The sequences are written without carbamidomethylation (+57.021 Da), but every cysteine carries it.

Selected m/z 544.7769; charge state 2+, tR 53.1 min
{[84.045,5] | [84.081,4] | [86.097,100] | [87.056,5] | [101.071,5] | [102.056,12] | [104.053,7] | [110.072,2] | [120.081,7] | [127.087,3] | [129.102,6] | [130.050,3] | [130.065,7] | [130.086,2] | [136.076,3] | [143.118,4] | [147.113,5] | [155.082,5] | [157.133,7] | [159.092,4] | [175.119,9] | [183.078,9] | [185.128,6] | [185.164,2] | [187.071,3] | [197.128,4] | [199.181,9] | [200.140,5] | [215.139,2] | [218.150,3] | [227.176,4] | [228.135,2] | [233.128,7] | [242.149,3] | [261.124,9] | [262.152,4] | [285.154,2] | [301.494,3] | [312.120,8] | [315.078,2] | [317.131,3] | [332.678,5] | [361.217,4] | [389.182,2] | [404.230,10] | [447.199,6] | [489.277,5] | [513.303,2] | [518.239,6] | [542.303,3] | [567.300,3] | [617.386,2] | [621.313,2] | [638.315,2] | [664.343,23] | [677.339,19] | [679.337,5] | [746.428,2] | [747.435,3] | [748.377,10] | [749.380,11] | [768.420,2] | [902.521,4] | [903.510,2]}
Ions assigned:
84.045: a1
84.081: imm(K-NH3)
86.097: imm(L/I)
101.071: imm(Q)
102.056: imm(E)
129.102: y1-H2O
130.086: y1-NH3
136.076: imm(Y)
147.113: y1
155.082: a2
159.092: imm(W)
183.078: b2
200.140: y2-H2O
218.150: y2
233.128: int(PY-CO)
261.124: int(PY)
312.120: b3
332.678: y5 2+
404.230: y3
518.239: int(PYWA)
567.300: y4
664.343: y5
Candidate: [Gln->pyro-Glu]-QAELPYWAK, 0.99
Modifications: cyclisation to pyroglutamate on the N-terminus | Chemical formula: C53H73N11O14 | Calculated mass: 1087.5338 Da | Mass error: +5.0 ppm | Matched intensity: 56% | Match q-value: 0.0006 | Measured neutral mass: 1087.539 Da

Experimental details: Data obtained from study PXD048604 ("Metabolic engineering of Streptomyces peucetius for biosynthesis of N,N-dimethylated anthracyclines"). The sample was obtained from Streptomyces peucetius subsp. caesius. The enzyme used for digestion was trypsin. The spectra come from Q Exactive HF, and fragmentation was by HCD.